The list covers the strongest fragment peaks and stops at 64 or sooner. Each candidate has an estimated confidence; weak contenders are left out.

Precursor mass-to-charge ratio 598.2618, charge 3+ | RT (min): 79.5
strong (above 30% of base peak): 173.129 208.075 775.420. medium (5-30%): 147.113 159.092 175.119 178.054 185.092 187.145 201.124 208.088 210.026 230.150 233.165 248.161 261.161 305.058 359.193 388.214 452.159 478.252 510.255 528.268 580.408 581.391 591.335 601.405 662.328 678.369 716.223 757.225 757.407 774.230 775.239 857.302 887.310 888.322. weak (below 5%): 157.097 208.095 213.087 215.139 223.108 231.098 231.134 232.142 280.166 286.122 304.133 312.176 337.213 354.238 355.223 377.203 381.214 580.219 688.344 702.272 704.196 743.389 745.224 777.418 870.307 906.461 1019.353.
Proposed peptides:
#1 ISYGNDALMPSLTETK plus an iron(III) ion in place of three protons (+52.911 Da), site not determined (90%)
Protein match: Amyloid-beta precursor protein (App, P12023)
Protein's organism: Mus musculus
Marked peaks: 147.113 -> y1 | 173.129 -> a2 | 201.124 -> b2 | 230.150 -> y2-H2O | 231.134 -> y2-NH3 | 248.161 -> y2 | 359.193 -> y3-H2O | 377.203 -> y3 | 388.214 -> y7²⁺ | 478.252 -> y4 | 528.268 -> internal PSLTE | 591.335 -> y5 | 678.369 -> y6 | 757.407 -> y7-H2O | 774.230 -> b7 | 775.420 -> y7 | 887.310 -> b8 | 906.461 -> y8

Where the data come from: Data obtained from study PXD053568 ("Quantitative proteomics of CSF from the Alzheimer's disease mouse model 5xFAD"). The analysed material came from Mus musculus. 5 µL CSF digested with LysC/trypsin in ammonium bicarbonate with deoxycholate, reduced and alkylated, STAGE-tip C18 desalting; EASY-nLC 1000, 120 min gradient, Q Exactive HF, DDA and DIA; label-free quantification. Experimental condition: material: cerebrospinal fluid. Proteins were digested with trypsin. The measurements used Q Exactive HF as the mass spectrometer and HCD for fragmentation.